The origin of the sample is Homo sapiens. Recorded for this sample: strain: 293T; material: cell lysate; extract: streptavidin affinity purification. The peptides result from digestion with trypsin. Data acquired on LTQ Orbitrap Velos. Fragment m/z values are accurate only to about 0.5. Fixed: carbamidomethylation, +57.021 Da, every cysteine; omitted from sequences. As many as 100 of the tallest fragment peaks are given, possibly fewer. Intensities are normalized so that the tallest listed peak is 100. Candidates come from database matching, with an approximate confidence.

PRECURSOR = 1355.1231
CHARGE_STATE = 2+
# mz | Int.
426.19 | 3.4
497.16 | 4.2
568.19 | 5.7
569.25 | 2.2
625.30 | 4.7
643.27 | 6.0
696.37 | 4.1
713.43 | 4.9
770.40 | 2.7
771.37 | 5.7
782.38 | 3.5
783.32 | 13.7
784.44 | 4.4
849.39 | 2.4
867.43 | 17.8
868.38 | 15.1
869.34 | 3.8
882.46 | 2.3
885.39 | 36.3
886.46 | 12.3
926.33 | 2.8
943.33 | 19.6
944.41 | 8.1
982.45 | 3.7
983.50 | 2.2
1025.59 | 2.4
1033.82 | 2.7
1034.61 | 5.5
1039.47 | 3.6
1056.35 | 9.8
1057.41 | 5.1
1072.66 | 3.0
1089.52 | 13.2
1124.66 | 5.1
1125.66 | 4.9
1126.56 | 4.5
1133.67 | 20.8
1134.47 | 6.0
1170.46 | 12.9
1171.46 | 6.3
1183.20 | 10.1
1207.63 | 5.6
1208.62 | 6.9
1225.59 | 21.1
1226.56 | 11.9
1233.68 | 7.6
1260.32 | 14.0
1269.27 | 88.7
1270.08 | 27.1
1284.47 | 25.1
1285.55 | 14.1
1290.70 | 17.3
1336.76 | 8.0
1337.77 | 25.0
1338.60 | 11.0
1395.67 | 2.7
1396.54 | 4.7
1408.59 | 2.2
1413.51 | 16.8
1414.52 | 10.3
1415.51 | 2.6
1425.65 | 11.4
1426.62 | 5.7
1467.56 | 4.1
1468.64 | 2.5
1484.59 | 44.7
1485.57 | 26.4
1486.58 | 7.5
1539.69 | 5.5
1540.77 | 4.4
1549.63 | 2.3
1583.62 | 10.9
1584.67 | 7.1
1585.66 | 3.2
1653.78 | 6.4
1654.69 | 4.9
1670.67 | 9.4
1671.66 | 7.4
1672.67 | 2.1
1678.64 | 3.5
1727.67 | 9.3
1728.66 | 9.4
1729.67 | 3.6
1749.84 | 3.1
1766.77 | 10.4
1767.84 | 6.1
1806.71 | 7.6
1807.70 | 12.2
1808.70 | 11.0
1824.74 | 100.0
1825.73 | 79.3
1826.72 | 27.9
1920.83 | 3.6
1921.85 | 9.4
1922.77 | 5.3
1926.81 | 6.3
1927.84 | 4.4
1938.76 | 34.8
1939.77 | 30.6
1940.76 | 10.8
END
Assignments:
b5-H2O	426.19
b6-H2O	497.16
y4	568.19
y4 iso1	569.25
b7-H2O	625.30
b7	643.27
y5	696.37
b8	771.37
y6	783.32
y6 iso1	784.44
b9-H2O	867.43
b9	885.39
b9 iso1	886.46
y7-NH3	926.33
y7	943.33
y7 iso1	944.41
b10	982.45
b10 iso1	983.50
b11	1039.47
y8	1056.35
y8 iso1	1057.41
y20²⁺	1133.67
y9	1170.46
y9 iso1	1171.46
y21²⁺	1183.20
b13-H2O	1207.63
b13-NH3	1208.62
b13	1225.59
b13 iso1	1226.56
y22²⁺	1233.68
y23²⁺	1269.27
y10	1284.47
y10 iso1	1285.55
y11-NH3	1396.54
b15-NH3	1408.59
y11	1413.51
y11 iso1	1414.52
b15	1425.65
b15 iso1	1426.62
y12-NH3	1467.56
y12-NH3 iso1	1468.64
y12	1484.59
y12 iso1	1485.57
b16	1539.69
b16 iso1	1540.77
y13	1583.62
y13 iso1	1584.67
b17	1653.78
b17 iso1	1654.69
y14	1670.67
y14 iso1	1671.66
y15	1727.67
y15 iso1	1728.66
b18-NH3	1749.84
b18	1766.77
b18 iso1	1767.84
y16-H2O	1806.71
y16-NH3	1807.70
y16-NH3 iso1	1808.70
y16	1824.74
y16 iso1	1825.73
y17-H2O	1920.83
y17-NH3	1921.85
y17-NH3 iso1	1922.77
b19	1926.81
b19 iso1	1927.84
y17	1938.76
y17 iso1	1939.77
Matches:
1. GDATVAQKNPGSVAENNLCSQYEEK - 99%
Modified residues: only the fixed ones; Formula: C111H177N33O44S; Theoretical neutral mass: 2708.2348 Da; Matched intensity: 79%; Bond coverage: 19 of 24; Termini: one end was not made by the enzyme